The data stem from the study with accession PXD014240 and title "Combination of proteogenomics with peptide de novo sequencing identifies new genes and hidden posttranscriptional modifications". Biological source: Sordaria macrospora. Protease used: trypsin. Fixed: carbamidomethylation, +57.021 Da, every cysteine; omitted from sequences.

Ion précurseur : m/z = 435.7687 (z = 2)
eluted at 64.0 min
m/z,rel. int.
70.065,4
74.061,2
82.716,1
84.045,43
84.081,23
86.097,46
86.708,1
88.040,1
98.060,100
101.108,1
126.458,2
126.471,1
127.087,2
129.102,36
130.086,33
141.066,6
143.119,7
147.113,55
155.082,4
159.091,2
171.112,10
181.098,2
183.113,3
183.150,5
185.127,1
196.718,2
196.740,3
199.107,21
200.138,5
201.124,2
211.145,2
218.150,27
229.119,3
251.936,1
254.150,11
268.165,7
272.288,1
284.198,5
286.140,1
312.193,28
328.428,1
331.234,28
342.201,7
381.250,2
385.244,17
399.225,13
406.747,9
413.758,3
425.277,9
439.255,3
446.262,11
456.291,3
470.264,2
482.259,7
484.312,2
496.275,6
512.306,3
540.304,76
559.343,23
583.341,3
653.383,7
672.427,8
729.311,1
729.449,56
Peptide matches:
1. IPTVEIAK (90%)
Modifications: none
Theoretical neutral mass: 869.5222 Da
Precursor error: +0.7 ppm
Backbone bonds with an ion: 5 of 7
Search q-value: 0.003
Protein match: Uncharacterized protein (SMACR_02978, A0A8S9A1Z7)
Observed mass: 869.523 Da
Order not shown by the fragments: I1-P2, V4-E5
Peak assignments: 70.065 is immonium P | 74.061 is immonium T | 84.045 is immonium E-H2O | 84.081 is immonium K-NH3 | 86.097 is immonium L/I | 101.108 is immonium K | 129.102 is y1-H2O+ | 130.086 is y1-NH3+ | 147.113 is y1+ | 171.112 is int. PT-CO | 181.098 is int. PT-H2O | 183.150 is a2+ | 185.127 is int. IA | 199.107 is int. PT | 200.138 is y2-H2O+ | 201.124 is y2-NH3+ | 211.145 is b2+ | 218.150 is y2+ | 229.119 is int. VE | 284.198 is a3+ | 312.193 is b3+ | 331.234 is y3+ | 342.201 is int. VEI | 512.306 is a5+ | 540.304 is b5+ | 559.343 is y5+ | 653.383 is b6+